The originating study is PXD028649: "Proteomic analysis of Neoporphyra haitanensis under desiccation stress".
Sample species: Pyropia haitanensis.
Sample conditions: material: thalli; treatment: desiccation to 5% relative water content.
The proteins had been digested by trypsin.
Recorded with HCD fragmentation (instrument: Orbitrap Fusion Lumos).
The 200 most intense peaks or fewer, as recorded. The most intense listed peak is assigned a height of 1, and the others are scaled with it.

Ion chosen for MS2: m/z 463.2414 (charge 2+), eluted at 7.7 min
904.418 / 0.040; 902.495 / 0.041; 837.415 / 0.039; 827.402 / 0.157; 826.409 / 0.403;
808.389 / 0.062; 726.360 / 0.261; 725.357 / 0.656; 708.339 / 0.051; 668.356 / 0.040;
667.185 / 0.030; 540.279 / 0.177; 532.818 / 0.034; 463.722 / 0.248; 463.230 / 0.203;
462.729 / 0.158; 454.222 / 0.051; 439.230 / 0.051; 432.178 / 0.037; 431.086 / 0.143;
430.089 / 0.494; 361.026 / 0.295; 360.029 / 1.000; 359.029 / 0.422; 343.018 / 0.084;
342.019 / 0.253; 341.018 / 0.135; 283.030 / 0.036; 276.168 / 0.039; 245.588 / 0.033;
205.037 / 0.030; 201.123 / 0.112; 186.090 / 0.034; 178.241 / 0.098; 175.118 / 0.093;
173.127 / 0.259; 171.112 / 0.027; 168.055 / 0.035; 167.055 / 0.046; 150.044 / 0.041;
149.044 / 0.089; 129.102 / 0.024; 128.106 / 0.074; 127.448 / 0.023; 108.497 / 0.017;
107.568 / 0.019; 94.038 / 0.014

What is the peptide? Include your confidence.
VTGQTYTR
Estimated probability: 0.99
Also possible: none

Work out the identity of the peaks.
725.357 → y6
826.409 → y7
726.360 → y6 13C
173.127 → a2
540.279 → y4
201.123 → b2
175.118 → y1
808.389 → y7-H2O
708.339 → y6-NH3
439.230 → y3
276.168 → y2

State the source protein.
Uncharacterized protein (I4F81_002621, A0ACC3BPY7, Pyropia yezoensis), residues 308 to 315.

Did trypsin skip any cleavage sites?
None.

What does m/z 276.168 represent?
The signal at m/z 276.168 corresponds to y2, namely the last 2 residues (TR), charge 1+.